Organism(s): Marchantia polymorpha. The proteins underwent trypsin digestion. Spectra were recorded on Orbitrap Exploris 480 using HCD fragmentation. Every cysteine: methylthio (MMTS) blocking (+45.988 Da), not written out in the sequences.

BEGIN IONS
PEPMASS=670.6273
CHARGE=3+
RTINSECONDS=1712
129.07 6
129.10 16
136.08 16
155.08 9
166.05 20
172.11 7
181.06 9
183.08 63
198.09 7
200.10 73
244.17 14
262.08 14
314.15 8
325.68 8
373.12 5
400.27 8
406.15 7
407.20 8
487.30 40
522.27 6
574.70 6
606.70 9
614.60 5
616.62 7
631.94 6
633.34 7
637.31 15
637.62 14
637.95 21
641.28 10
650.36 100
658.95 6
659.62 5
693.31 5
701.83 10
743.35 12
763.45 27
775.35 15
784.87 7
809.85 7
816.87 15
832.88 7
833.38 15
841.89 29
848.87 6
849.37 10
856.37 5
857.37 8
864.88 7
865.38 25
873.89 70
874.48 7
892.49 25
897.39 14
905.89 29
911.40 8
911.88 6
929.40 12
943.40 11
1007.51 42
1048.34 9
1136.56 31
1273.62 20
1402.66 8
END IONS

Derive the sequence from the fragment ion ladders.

In neutral form, the 3+ precursor at m/z 670.6273 has a mass of 2008.860 Da.

Series: y; read from: C-terminus; start: water plus a proton (19.018):
y2 244.17: +225.15 = perhaps K + P (order unknown)
y3 400.27: +156.10 = R
y4 487.30: +87.03 = S
y5 650.36: +163.06 = Y
y6 763.45: +113.09 = L/I
y7 892.49: +129.04 = E
y8 1007.51: +115.02 = D
y9 1136.56: +129.05 = E
y10 1273.62: +137.06 = H
y11 1402.66: +129.04 = E
What is left from the last y ion to MH+: 607.21 = an unassigned stretch

Here is the b series, read from the N-terminus and starting from a proton (1.007):
b2 200.10: +199.09 = perhaps A + Q (order unknown)
b3 314.15: +114.05 = N

b 314.15 plus y 1402.66 differs from the neutral mass plus two protons by 294.06 = tentatively M(+15.99) + M(+15.99)

Partial sequence: (199.09 Da)N(294.06 Da)EHEDELYSR(225.15 Da). Leu and Ile weigh the same, so both are written L.

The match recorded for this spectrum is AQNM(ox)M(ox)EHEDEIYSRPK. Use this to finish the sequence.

The gap of 199.09 is AQ, calculated 199.096.
The gap of 294.06 is M(ox)M(ox), calculated 294.071.
The gap of 225.15 is PK, calculated 225.148.
Calculated mass 2008.862 Da; observed 2008.860 Da.

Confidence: 0.99
Annotation: y1-18 129.10, Y immonium 136.08, a2 172.11, b2-17 183.08, b2 200.10, y2 244.17, NM(ox) internal 262.08, b3 314.15, y5(2+) 325.68, y3 400.27, YSR internal 407.20, y4 487.30, y5-17 633.34, y10(2+) 637.31, y5 650.36, y11(2+) 701.83, y12-64(2+) 743.35, y6 763.45, y12(2+) 775.35, y13-64(2+) 816.87, y13(2+) 848.87, y13(2+) iso1 849.37, y14-64(2+) 873.89, y7-18 874.48, y7 892.49, y14(2+) 905.89, y8 1007.51, y9 1136.56, y10 1273.62, y11 1402.66